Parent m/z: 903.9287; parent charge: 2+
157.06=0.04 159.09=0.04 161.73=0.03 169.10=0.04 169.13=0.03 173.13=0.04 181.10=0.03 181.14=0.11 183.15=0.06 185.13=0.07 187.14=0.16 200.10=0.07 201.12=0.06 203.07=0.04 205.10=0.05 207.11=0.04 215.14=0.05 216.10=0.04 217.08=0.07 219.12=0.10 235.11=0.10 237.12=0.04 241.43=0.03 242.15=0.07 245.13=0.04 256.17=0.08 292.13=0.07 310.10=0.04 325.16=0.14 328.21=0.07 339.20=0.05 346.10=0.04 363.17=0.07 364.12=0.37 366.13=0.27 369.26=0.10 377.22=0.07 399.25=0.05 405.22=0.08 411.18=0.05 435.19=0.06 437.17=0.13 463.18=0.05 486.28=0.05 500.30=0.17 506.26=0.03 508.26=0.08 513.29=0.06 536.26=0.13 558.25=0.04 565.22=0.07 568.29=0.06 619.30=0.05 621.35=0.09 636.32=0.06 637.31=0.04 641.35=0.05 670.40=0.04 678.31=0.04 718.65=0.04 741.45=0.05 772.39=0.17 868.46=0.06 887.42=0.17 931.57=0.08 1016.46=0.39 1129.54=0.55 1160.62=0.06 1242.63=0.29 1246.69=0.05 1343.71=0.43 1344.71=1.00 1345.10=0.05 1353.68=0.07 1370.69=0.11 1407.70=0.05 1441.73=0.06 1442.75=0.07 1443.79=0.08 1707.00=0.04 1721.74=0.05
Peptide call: SDYAQLLEDMQNAFR(+6)
P(correct): 99%
Modified residues: a heavy SILAC label on R15
Molecular formula: C71[13C]6H117N21O27S
Error: +4.4 ppm
Share of listed intensity explained: 34%
Cleavages seen: 13 of 14
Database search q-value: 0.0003
Organism: Homo sapiens
Observed mass: 1805.843 Da
Peaks accounted for: y1 181.14, b2 203.07, y2 328.21, int(YAQ) 363.17, b3 366.13, y3 399.25, b4 437.17, y4 513.29, b5 565.22, y5 641.35, b6 678.31, y6 772.39, y7 887.42, y8 1016.46, y9 1129.54, y10 1242.63, y11-NH3 1353.68, y11 1370.69, y12 1441.73

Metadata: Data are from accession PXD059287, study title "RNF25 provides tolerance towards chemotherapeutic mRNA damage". Source species: Homo sapiens. Conditions of this sample: strain: HAP1; material: cells; dose: 5 µM; time: 4 hours; extract: diGly (ubiquitin remnant) peptide enrichment. Proteins were digested with trypsin. The peptide ions were fragmented by HCD; the mass spectrometer was Q Exactive Plus.